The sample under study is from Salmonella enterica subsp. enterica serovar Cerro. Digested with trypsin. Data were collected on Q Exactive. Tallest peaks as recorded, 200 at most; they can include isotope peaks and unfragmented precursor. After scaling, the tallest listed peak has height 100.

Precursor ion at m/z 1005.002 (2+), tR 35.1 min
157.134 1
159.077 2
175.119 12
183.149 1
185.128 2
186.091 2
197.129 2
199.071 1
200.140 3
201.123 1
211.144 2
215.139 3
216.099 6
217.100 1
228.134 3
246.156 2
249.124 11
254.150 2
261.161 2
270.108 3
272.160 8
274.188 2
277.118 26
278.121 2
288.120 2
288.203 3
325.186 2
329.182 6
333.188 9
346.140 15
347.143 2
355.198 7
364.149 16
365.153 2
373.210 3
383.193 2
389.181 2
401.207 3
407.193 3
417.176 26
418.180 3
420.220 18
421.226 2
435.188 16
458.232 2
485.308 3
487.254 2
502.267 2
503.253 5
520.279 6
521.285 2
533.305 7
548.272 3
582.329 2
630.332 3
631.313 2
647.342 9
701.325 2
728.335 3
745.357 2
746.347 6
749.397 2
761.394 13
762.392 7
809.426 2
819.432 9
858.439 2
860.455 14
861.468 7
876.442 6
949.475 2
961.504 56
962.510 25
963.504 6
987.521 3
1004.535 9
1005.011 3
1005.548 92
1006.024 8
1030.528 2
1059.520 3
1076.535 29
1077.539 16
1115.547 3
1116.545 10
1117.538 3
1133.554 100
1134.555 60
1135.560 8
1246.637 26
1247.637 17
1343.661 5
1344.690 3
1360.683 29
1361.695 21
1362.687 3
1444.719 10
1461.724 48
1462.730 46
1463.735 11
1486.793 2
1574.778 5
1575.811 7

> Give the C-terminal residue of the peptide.
R, that is, arginine.

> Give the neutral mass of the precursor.
It comes to 2007.989 Da, via (m/z − 1.00728) × 2.

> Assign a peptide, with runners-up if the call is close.
FESAITNLGN(deam)TVNNLSSAR
How sure: very high
Alternative assignments: -

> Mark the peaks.
- AI-CO internal, 157.134
- SA internal, 159.077
- y1, 175.119
- AI internal, 185.128
- IT-H2O internal, 197.129
- NL-CO internal, 200.140
- TV internal, 201.123
- IT internal, 215.139
- TN internal, 216.099
- TN internal isotope, 217.100
- NL internal, 228.134
- y2, 246.156
- a2, 249.124
- SAI-H2O internal, 254.150
- ESA-H2O internal, 270.108
- SAI internal, 272.160
- b2, 277.118
- b2 isotope, 278.121
- ESA internal, 288.120
- ITN internal, 329.182
- y3, 333.188
- b3-H2O, 346.140
- b3-H2O isotope, 347.143
- b3, 364.149
- b3 isotope, 365.153
- SAIT internal, 373.210
- a4, 407.193
- b4-H2O, 417.176
- b4-H2O isotope, 418.180
- y4, 420.220
- y4 isotope, 421.226
- b4, 435.188
- a5, 520.279
- a5 isotope, 521.285
- y5, 533.305
- b5, 548.272
- b6-H2O, 631.313
- y6, 647.342
- b7-H2O, 745.357
- y7, 761.394
- y7 isotope, 762.392
- b8-H2O, 858.439
- y8, 860.455
- b8, 876.442
- y9, 961.504
- y9 isotope, 962.510
- y10, 1076.535
- y10 isotope, 1077.539
- y11-H2O, 1115.547
- y11, 1133.554
- y11 isotope, 1134.555
- y11 2nd isotope, 1135.560
- y12, 1246.637
- y12 isotope, 1247.637
- y13-NH3, 1343.661
- y13, 1360.683
- y13 isotope, 1361.695
- y14, 1461.724
- y14 isotope, 1462.730
- y14 2nd isotope, 1463.735

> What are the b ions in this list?
b2, b3, b4, b5 and b8.

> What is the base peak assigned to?
m/z 1133.554 is y11: the last 11 residues (GNTVNNLSSAR), charge 1+.

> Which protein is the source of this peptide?
Flagellin (A8D33_19445, A0A3V7NAT7), residues 360 to 378; number of other genes with the same peptide: 3.

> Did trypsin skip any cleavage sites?
Missed sites: 0.